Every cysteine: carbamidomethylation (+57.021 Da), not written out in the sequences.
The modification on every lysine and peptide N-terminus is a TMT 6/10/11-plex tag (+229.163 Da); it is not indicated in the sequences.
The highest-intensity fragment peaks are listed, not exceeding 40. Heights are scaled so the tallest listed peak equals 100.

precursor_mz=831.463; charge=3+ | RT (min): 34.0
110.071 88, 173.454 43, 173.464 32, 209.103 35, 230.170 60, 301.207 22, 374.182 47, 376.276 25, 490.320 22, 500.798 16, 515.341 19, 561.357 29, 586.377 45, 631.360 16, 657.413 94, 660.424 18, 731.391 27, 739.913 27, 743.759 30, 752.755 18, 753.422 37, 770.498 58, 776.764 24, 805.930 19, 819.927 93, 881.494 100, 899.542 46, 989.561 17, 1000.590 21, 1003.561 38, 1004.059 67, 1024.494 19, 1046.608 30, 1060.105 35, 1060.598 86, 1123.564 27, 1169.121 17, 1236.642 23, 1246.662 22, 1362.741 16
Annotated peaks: {"374.182": "y3", "731.391": "y6", "301.207": "b1", "515.341": "b3", "586.377": "b4", "657.413": "b5", "770.498": "b6", "899.542": "b7", "1000.590": "b8", "1246.662": "b10", "881.494": "b13++", "1003.561": "b15++", "1060.105": "b16++", "209.103": "internal HA", "631.360": "internal DTGK", "110.071": "imm(H)", "230.170": "whole tag", "1004.059": "b15++ M+1", "1060.598": "b16++ M+1"}
Candidates, best first:
* ATLAALETMDTGKPFLHAF 0.99
Modified residues: only the fixed ones
Intensity explained: 61%
Bond coverage: 11 of 18
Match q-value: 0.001
Taxon: Homo sapiens
Measured neutral mass: 2491.367 Da
Specificity: one end was not made by the enzyme
Residues the ladder does not order: T2-L3, M9-D10, T11-K13, P14-F15, H17-F19

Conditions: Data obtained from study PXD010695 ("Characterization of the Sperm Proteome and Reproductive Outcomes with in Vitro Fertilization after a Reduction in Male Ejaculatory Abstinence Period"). The sample is from Homo sapiens. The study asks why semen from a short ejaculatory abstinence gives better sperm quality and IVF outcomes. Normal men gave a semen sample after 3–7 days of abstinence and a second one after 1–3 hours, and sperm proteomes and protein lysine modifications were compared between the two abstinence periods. Experimental condition: material: sperm from semen; clinical group: normal. Digested with trypsin. The instrument was Orbitrap Fusion, and the fragmentation method was HCD.